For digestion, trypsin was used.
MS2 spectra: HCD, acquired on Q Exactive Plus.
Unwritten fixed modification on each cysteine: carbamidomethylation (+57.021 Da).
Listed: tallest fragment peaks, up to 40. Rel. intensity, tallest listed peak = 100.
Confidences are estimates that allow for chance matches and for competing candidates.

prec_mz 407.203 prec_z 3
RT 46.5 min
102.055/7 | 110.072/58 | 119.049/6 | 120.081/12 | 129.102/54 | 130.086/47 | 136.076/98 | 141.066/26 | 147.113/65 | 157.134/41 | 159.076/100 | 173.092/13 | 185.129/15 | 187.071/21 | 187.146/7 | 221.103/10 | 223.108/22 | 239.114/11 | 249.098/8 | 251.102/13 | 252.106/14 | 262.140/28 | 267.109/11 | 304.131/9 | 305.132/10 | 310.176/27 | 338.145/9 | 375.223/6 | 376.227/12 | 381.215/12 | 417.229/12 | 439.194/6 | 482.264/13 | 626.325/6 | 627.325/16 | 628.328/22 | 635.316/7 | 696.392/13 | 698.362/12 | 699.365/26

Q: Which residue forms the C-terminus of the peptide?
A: Lysine, written K.

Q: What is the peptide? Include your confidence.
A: DAAEHTLTAYK
Certainty: almost certain

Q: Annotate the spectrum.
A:
159.08	a2
136.08	immonium Y
147.11	y1
110.07	immonium H
129.10	y1-H2O
130.09	y1-NH3
310.18	y2
187.07	b2
696.39	y6
173.09	internal TA
482.26	y4
417.23	y7 2+
381.22	y3
267.11	internal EH
239.11	internal HT
221.10	internal HT-H2O
338.15	internal AEH
304.13	b6-H2O 2+
249.10	internal EH-H2O
102.06	immonium E
439.19	internal AEHT